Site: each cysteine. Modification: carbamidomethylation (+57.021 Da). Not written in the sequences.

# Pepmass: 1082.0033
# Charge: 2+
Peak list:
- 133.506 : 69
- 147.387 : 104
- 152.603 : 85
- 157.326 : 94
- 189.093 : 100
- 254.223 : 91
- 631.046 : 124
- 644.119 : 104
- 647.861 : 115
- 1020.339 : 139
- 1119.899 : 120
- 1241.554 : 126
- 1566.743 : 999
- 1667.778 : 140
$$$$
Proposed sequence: QYGFTPEVYNLGTGEASSSR (prob. 60%)
Precursor neutral mass: 2161.992 Da
Assignments:
- 1566.74: y15
- 1667.78: y16
- 1241.55: y12

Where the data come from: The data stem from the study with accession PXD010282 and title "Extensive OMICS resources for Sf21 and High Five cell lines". Species listed for the study: Spodoptera frugiperda and Trichoplusia ni. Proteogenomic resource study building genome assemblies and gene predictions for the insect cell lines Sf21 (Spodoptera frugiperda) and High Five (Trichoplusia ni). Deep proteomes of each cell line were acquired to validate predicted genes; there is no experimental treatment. Recorded for this sample: strain: High Five; material: cells; extract: tryptic peptides, high pH reversed-phase prefractionated; method: MaxQuant Andromeda peak list, HCD FTMS. Digested with trypsin. Multiply charged fragments may be listed at their singly charged m/z, since the data were charge-deconvoluted.